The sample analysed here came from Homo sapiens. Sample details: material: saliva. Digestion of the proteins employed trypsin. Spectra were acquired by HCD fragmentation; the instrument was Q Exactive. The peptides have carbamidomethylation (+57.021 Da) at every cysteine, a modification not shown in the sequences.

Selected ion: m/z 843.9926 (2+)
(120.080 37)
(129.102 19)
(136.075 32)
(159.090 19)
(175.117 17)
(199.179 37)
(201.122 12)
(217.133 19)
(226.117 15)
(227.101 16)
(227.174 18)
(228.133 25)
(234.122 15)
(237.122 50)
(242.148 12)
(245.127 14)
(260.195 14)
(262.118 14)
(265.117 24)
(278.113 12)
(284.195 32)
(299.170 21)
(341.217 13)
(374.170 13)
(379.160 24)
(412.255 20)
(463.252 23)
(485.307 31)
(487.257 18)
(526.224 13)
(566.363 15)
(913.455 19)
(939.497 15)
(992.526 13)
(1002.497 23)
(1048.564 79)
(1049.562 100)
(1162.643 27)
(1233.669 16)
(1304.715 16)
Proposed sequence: LIGVAAIGGAFSEQILK
Match confidence: 99%
Formula: C78H131N19O22; Precursor mass error: -0.6 ppm; Explained intensity: 42%; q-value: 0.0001; Protein: NADP-dependent malic enzyme (ME1, P48163); Position in protein: 376-392; Taxon: Homo sapiens; Measured neutral mass: 1685.971 Da; Stretches of unproven order: G9-I15, L16-K17
Explained peaks:
| m/z | ion |
|---|---|
| 1049.562 | y10+ |
| 199.179 | a2+ |
| 120.080 | imm. F |
| 284.195 | b3+ |
| 1162.643 | y11+ |
| 228.133 | internal-GVA |
| 299.170 | internal-GVAA |
| 129.102 | y1-H2O+ |
| 227.174 | b2+ |
| 1233.669 | y12+ |
| 1304.715 | y13+ |
| 260.195 | y2+ |
| 992.526 | y9+ |
| 341.217 | internal-IGVA |
| 242.148 | internal-VAA |